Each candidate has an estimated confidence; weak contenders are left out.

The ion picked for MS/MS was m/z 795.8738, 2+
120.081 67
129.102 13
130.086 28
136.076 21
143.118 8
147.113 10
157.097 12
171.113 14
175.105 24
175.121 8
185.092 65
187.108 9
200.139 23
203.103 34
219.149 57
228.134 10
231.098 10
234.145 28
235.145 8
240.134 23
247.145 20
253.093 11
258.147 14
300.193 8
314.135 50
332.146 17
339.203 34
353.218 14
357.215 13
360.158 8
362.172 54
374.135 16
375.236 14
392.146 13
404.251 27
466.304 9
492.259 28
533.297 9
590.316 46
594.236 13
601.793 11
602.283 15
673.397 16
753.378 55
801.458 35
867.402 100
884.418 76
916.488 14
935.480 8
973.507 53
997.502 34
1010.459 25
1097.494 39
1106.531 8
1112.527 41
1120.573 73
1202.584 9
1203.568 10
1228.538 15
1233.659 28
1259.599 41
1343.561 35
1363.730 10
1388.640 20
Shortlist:
1. TTEFDIMYGEGISK, probability 99%
Intensity explained: 50%
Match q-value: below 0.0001
Stretches of unproven order: G11-I12
Fragment annotation: 147.11 y1+, 234.15 y2+, 404.25 y4+, 533.30 y5+, 590.32 y6+, 753.38 y7+, 884.42 y8+, 997.50 y9+, 1112.53 y10+, 1259.60 y11+, 1388.64 y12+, 203.10 b2+, 332.15 b3+, 594.24 b5+, 129.10 y1-H2O+, 130.09 y1-NH3+, 185.09 b2-H2O+, 314.14 b3-H2O+, 175.11 a2+, 143.12 internal-GI-CO, 171.11 internal-GI, 231.10 internal-TE, 240.13 internal-GIS-H2O, 258.15 internal-GIS, 360.16 internal-DIM, 374.14 internal-EFD-H2O, 392.15 internal-EFD, 120.08 imm F, 136.08 imm Y

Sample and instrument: Source species: Maribacter sp. MAR_2009_72. The sample: strain: MAR_2009_72 (DSM 29384); material: cells; medium: HaHa_100V with 0.3 g/L casamino acids; treatment: galactose; dose: 2 g/L; time: harvest at OD600 0.25. Digestion protease: trypsin. Recorded with HCD fragmentation (instrument: Q Exactive HF).